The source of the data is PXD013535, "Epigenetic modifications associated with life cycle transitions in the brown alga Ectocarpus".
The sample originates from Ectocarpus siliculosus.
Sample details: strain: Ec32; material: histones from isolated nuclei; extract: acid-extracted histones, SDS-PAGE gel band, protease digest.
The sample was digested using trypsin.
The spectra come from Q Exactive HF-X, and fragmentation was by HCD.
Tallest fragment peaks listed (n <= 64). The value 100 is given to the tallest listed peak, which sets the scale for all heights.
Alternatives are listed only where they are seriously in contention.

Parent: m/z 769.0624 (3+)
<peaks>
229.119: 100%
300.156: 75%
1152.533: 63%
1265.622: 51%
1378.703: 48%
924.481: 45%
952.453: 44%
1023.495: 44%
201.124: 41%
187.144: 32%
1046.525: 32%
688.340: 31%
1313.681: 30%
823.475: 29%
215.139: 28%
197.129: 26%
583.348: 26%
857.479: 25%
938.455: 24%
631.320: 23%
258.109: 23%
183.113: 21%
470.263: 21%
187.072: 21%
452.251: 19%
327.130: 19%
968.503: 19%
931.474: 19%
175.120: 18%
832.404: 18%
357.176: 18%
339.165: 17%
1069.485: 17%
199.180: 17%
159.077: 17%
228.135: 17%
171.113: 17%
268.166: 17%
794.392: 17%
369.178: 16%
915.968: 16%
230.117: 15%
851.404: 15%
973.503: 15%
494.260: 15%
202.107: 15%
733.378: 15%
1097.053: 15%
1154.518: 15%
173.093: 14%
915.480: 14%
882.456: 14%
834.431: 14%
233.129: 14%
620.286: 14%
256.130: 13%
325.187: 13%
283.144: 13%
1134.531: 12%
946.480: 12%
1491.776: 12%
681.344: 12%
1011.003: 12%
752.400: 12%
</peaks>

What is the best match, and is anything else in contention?
LDAASPGTTILIEAGTYHEAFK - very high, 99%

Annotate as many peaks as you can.
229.119 → b2
300.156 → b3
1152.533 → y10
1265.622 → y11
1378.703 → y12
924.481 → y17(2+)
952.453 → y8
1023.495 → y9
201.124 → a2
187.144 → int TI-28
215.139 → int TI
197.129 → int TI-18
583.348 → int PGTTIL
631.320 → y5
258.109 → int DAA
183.113 → y3(2+)
470.263 → int PGTTI
187.072 → int DA
357.176 → int PGTT
159.077 → int AS
794.392 → y6
915.968 → y17-17(2+)
494.260 → y4
915.480 → y17-18(2+)
256.130 → int ASP
1134.531 → y10-18
1491.776 → y13
681.344 → y12-17(2+)

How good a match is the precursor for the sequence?
Referenced to the computed m/z of 769.0619, the error is +0.7 ppm.

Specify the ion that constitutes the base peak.
Peak m/z 229.119 -> b2: the first 2 residues (LD), charge 1+.